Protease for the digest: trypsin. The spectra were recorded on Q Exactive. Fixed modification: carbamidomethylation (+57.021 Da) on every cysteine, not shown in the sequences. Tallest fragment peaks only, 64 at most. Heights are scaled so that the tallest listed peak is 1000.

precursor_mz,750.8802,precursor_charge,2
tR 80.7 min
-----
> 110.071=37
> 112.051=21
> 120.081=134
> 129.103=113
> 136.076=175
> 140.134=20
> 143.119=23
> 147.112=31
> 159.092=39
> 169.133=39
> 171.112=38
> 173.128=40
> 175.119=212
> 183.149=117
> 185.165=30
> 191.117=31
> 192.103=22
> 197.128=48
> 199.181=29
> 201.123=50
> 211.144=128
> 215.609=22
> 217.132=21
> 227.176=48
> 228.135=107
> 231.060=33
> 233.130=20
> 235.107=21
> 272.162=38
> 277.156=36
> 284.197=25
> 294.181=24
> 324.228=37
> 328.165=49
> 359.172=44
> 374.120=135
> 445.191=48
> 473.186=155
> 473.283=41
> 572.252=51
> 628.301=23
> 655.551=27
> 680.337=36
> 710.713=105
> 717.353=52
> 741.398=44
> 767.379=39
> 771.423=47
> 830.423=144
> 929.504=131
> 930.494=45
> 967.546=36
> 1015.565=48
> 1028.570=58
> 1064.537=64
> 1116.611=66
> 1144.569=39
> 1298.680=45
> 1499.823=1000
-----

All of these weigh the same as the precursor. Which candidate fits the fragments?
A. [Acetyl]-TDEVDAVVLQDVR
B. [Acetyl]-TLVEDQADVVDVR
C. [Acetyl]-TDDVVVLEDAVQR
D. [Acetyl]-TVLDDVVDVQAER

C, i.e. [Acetyl]-TDDVVVLEDAVQR. For the b and y ions, the match counts are 1 for A, 1 for B, 8 for C and 2 for D.

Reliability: firm
Explained peaks: 175.119 -> y1, 473.186 -> b4, 374.120 -> b3, 929.504 -> y8, 1028.570 -> y9, 717.353 -> y6, 572.252 -> b5, 445.191 -> a4, 473.283 -> y4